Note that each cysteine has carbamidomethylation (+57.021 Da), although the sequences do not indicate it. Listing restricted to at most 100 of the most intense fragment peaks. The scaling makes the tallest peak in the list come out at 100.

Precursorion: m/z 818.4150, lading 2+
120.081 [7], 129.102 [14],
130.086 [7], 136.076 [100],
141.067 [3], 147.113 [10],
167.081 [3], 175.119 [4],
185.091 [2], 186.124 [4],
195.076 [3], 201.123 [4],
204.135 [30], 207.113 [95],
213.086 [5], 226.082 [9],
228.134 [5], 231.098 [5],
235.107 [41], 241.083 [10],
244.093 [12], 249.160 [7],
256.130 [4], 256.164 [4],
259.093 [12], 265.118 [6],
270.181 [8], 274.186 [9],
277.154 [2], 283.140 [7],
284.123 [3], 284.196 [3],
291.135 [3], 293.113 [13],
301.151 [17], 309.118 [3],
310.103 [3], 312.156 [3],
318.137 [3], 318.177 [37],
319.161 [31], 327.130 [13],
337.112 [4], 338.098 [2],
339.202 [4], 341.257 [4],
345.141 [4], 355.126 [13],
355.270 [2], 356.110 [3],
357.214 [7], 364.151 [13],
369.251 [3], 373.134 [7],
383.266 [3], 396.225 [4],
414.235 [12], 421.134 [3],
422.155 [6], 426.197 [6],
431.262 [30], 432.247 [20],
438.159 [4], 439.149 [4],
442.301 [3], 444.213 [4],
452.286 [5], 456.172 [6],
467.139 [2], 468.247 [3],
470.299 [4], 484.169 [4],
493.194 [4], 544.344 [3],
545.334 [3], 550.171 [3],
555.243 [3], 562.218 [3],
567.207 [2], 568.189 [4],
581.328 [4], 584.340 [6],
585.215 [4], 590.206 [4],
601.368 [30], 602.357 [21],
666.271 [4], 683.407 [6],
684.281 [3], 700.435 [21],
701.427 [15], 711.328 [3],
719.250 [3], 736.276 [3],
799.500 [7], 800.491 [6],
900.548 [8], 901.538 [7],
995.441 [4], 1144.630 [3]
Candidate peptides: {"AYEENETVVGIINGK": "confident"}
PTMs: none
Elemental formula: C71H114N18O26
Precursor mass error: +0.2 ppm
Measured neutral mass: 1634.815 Da
Stretches of unproven order: A1-Y2, N5-E6
Peak identities: 129.10 = y1-H2O | 130.09 = y1-NH3 | 136.08 = imm Y | 147.11 = y1 | 186.12 = y2-H2O | 201.12 = int. TV | 204.14 = y2 | 207.11 = a2 | 213.09 = int. ET-H2O | 226.08 = int. EN-H2O | 228.13 = int. IN | 231.10 = int. ET | 235.11 = b2 | 241.08 = int. EE-H2O | 244.09 = int. EN | 256.16 = int. VVG | 259.09 = int. EE | 265.12 = int. YE-CO | 270.18 = int. VGI | 284.20 = int. GII | 293.11 = int. YE | 301.15 = y3-NH3 | 318.18 = y3 | 327.13 = int. NET-H2O | 345.14 = int. NET | 355.13 = int. EEN-H2O | 357.21 = int. TVVG | 364.15 = b3 | 369.25 = int. VVGI | 373.13 = int. EEN | 383.27 = int. VGII | 414.24 = y4-NH3 | 422.16 = int. YEE | 431.26 = y4 | 493.19 = b4 | 544.34 = y5 | 584.34 = y6-NH3 | 590.21 = b5-NH3 | 601.37 = y6 | 683.41 = y7-NH3 | 700.44 = y7 | 719.25 = b6-NH3 | 736.28 = b6 | 799.50 = y8 | 900.55 = y9

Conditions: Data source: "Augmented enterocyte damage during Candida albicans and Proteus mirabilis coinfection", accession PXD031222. The study's record names Candida albicans and Proteus mirabilis HI4320. Recorded for this sample: strain: HI4320; medium: KBM cell culture medium; treatment: none (unconditioned medium); time: 5 h. The enzyme used for digestion was trypsin. Source instrument: Q Exactive HF.